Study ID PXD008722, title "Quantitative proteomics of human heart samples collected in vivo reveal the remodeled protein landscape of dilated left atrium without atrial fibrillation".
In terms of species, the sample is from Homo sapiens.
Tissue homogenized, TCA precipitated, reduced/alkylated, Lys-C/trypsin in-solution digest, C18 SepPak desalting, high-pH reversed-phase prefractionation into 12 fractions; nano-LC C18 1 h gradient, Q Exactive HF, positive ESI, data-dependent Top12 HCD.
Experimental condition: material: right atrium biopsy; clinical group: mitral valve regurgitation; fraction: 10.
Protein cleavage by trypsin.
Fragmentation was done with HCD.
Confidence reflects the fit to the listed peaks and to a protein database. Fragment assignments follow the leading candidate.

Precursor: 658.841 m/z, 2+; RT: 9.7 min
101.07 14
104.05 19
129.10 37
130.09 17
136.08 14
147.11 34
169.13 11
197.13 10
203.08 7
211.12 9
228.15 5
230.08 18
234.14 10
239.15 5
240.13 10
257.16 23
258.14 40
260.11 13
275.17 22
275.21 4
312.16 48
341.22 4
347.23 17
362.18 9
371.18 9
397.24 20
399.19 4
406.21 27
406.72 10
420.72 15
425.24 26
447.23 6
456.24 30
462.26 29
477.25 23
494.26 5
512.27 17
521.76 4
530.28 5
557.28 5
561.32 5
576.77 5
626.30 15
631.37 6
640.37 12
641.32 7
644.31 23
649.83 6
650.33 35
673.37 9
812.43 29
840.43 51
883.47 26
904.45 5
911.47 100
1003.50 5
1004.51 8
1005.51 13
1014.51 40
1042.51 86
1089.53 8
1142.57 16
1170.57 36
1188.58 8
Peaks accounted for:
y(1): 147.11
y(2): 275.17
y(3): 406.21
y(4): 477.25
y(6): 673.37
y(9): 904.45
y(11): 1089.53
b(2): 228.15
b(6): 557.28
b(7): 644.31
b(8)^2: 371.18
b(9): 840.43
b(9)^2: 420.72
b(10): 911.47
b(10)^2: 456.24
b(11): 1042.51
b(11)^2: 521.76
b(12): 1170.57
y(1)-H2O: 129.10
y(1)-NH3: 130.09
y(2)-H2O: 257.16
y(2)-NH3: 258.14
b(2)-NH3: 211.12
b(7)-H2O: 626.30
b(8)-H2O^2: 362.18
b(10)-H2O^2: 447.23
a(9): 812.43
a(10): 883.47
a(11): 1014.51
a(12): 1142.57
prec-H2O^2: 649.83
prec-NH3^2: 650.33
internal-PV-CO: 169.13
internal-PV: 197.13
internal-AM: 203.08
internal-MQ: 260.11
Imm-Q: 101.07
Imm-M: 104.05
Likeliest peptide: ARGQGSSPVAMQK
Reliability: 99%
Could also be: nothing close
Chemical formula: C53H93N19O18S
Bond coverage: 9 of 12
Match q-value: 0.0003
Organism: Homo sapiens
Observed mass: 1315.667 Da